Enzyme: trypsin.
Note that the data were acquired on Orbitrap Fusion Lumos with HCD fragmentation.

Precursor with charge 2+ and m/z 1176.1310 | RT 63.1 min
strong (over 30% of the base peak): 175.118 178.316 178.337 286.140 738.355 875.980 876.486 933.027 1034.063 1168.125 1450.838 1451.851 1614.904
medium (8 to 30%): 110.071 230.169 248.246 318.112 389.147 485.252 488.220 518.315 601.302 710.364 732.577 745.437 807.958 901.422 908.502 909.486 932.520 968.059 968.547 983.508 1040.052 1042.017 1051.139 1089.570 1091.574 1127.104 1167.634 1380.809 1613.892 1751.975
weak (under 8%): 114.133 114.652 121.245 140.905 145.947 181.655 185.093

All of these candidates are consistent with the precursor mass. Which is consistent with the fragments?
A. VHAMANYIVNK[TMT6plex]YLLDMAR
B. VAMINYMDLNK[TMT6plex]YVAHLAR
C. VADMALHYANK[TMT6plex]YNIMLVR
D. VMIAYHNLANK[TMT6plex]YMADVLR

VADMALHYANK[TMT6plex]YNIMLVR, option C.

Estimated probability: 0.99
Labelled peaks: {"y1": 175.118, "y4": 518.315, "y6": 745.437, "y7": 908.502, "y10": 1450.838, "y11": 1613.892, "y12²⁺": 875.980, "y13²⁺": 932.520, "y14²⁺": 968.059, "b3": 286.140, "b5": 488.220, "b6": 601.302, "b7": 738.355, "b8": 901.422, "a7": 710.364, "p-NH3²⁺": 1167.634, "internal ADM": 318.112, "internal ADMA": 389.147, "internal ALHY": 485.252, "imm H": 110.071, "intact tag": 230.169, "y13²⁺ 13C": 933.027, "y10 13C": 1451.851, "y11 13C": 1614.904}